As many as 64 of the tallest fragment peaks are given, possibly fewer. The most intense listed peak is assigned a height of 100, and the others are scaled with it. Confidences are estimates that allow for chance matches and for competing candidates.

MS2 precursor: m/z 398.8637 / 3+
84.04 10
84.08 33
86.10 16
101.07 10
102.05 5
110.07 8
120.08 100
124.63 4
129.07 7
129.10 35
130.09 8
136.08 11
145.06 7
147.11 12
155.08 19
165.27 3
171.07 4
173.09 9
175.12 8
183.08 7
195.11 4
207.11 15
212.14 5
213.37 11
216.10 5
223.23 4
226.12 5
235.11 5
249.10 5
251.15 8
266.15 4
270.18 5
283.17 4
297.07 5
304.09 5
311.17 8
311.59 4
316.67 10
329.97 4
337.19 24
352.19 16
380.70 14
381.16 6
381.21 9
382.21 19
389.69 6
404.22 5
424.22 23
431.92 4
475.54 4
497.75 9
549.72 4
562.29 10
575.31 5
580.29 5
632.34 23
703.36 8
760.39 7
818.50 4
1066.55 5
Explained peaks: {"y1": 147.11, "y5": 575.31, "y6": 632.34, "y6^2": 316.67, "y7": 703.36, "y7^2": 352.19, "y8": 760.39, "y8^2": 380.70, "y9^2": 424.22, "y10^2": 497.75, "y1-H2O": 129.10, "y1-NH3": 130.09, "b2-H2O": 183.08, "a1": 102.05, "a2": 173.09, "int. SGA": 216.10, "E-H2O immonium": 84.04, "K-NH3 immonium": 84.08, "F immonium": 120.08}
Peptide: EAFSGAGGENKK
Estimated confidence: near certain
PTMs: none; Calculated monoisotopic mass: 1193.5677 Da; Intensity explained: 52%; Cleavages seen: 7 of 11; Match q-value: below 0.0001; Order not shown by the fragments: E1-A2, G8-K11

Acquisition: Sample from Maribacter sp. MAR_2009_72. Experimental condition: strain: MAR_2009_72 (DSM 29384); material: cells; medium: HaHa_100V with 0.3 g/L casamino acids; treatment: galactose; dose: 2 g/L; time: harvest at OD600 0.25. Digestion was done with trypsin. Spectra from Q Exactive HF, fragmentation method HCD.